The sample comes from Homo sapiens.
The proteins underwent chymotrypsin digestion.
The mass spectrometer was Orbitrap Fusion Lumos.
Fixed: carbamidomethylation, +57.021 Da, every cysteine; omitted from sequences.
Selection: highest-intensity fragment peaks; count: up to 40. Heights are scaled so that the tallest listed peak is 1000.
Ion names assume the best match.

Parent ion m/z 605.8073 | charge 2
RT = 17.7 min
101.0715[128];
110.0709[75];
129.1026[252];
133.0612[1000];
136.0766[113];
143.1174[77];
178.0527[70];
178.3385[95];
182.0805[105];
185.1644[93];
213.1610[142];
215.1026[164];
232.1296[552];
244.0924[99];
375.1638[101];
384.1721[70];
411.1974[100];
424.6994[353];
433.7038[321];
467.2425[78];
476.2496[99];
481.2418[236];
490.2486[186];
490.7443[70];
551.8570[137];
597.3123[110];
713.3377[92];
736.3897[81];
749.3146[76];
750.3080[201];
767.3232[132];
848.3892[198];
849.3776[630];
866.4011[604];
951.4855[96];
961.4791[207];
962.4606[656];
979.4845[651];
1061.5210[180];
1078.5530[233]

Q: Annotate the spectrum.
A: 133.06 y1, 962.46 b9-NH3, 979.48 b9, 849.38 b8-NH3, 866.40 b8, 232.13 y2, 424.70 b8-H2O++, 433.70 b8++, 481.24 b9-H2O++, 1078.55 b10, 961.48 b9-H2O, 750.31 b7-NH3, 848.39 b8-H2O, 490.25 b9++, 1061.52 b10-NH3, 215.10 y2-NH3, 213.16 internal VI, 767.32 b7, 101.07 a1, 375.16 b7-H2O++, 244.09 b2, 951.49 a9, 185.16 internal VI-CO, 749.31 b7-H2O, 110.07 imm(H), 384.17 b7++

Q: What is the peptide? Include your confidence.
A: QDSLGHEVIVN (prob. 0.99)